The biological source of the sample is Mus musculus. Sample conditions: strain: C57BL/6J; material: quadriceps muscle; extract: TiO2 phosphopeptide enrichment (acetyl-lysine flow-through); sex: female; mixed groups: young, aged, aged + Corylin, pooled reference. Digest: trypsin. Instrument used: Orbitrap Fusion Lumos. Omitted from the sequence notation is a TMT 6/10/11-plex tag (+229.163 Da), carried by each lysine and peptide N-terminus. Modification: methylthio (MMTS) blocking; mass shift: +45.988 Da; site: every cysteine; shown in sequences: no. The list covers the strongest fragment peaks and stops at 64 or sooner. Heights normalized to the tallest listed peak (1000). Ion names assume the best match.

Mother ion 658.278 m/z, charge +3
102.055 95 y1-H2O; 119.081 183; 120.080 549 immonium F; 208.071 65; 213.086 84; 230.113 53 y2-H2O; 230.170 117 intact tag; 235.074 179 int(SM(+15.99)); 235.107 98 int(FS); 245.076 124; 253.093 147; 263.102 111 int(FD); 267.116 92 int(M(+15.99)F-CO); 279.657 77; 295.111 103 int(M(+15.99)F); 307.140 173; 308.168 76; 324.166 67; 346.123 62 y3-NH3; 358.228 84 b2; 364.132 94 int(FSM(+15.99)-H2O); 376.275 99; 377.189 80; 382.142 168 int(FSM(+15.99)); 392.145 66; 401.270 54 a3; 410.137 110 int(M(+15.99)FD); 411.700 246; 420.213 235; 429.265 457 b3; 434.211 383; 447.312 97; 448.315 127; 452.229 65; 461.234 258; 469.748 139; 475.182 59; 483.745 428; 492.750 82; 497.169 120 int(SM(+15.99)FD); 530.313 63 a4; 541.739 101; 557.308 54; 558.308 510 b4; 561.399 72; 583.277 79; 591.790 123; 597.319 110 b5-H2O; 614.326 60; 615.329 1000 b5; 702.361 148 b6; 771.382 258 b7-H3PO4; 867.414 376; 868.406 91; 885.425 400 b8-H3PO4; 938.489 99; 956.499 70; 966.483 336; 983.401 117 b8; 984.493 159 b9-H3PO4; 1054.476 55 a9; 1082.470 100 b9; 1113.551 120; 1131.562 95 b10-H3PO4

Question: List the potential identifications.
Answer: {"AGAEGSS(+79.97)NVFSM(+15.99)FDQT": "95%"}